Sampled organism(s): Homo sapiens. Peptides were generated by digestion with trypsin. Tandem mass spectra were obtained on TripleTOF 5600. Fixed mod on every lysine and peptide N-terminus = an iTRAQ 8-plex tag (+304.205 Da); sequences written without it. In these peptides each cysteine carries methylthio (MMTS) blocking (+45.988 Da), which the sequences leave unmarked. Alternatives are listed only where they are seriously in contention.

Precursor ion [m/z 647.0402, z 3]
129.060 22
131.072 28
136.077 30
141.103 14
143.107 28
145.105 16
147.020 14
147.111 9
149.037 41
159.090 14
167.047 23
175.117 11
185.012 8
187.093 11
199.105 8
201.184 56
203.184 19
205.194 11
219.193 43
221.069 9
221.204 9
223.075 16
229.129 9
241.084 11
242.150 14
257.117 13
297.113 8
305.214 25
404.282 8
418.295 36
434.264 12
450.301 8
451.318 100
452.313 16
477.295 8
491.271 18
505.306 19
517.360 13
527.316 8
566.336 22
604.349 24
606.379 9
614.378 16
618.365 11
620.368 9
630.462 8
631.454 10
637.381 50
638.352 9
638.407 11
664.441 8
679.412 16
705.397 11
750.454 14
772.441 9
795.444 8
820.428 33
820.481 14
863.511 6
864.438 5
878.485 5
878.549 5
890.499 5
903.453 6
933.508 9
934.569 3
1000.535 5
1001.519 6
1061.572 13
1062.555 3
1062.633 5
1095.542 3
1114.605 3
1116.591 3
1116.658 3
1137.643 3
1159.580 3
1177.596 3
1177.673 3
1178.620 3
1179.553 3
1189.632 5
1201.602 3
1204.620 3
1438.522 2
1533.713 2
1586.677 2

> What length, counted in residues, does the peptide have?
11 residues in total.

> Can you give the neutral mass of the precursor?
First m/z − 1.00728, then × 3: 1938.099 Da.

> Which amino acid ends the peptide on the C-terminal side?
K, lysine.

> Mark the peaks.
{"159.09": "immonium W", "434.26": "b(1)", "451.32": "y(1)", "477.30": "a(2)", "618.37": "b(3)", "620.37": "y(2)-NH3", "705.40": "b(4)", "820.43": "b(5)", "878.55": "y(4)", "933.51": "b(6)", "1061.57": "b(7)", "1189.63": "b(8)"}

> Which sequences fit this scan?
EAISDLQQLWK
ID confidence: 99%
Could also be: none found

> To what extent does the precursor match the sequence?
Calc. m/z 647.0418, error -2.5 ppm.

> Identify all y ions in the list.
y1 and y4.

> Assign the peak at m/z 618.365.
The ion at m/z 618.365 is b(3), corresponding to the first 3 residues (EAI), charge 1+.

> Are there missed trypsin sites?
No missed sites.